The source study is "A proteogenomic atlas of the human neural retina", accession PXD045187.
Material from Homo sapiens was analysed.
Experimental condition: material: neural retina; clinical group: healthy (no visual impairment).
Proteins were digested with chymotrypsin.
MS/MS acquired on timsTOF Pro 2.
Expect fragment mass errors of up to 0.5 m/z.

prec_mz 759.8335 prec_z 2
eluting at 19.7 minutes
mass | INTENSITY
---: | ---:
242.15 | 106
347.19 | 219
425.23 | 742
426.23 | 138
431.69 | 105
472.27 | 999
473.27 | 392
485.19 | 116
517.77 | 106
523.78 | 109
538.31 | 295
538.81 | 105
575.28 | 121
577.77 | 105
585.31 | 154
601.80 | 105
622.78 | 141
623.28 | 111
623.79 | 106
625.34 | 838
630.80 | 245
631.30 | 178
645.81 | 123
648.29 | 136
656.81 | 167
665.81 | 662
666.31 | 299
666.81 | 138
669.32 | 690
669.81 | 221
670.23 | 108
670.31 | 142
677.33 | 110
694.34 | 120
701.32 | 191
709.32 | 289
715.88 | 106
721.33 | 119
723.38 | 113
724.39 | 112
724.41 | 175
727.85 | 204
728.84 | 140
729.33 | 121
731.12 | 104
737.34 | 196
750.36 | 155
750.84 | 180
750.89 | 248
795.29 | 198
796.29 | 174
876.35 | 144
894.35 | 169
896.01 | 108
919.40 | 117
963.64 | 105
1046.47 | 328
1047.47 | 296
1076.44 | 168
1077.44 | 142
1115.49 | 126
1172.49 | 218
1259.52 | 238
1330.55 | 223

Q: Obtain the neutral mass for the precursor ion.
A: A neutral mass of 1517.652 Da follows from (m/z − 1.00728) × 2.

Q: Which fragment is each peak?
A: b3-H2O (242.15); b4 (347.19); y3 (425.23); y3 isotope (426.23); y4 (538.31); y5 (625.34); b7 (648.29); y12^2 (665.81); b13^2 (669.32); y13^2 (709.32); y6 (724.41); parent-H2O^2 (750.89); b8 (795.29); b9-H2O (876.35); b9 (894.35); b11-H2O (1076.44); b11-H2O isotope (1077.44); y9 (1115.49); y10 (1172.49); y11 (1259.52); y12 (1330.55)

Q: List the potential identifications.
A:
  TSASGDEM[Oxidation]VSLKDY | 0.99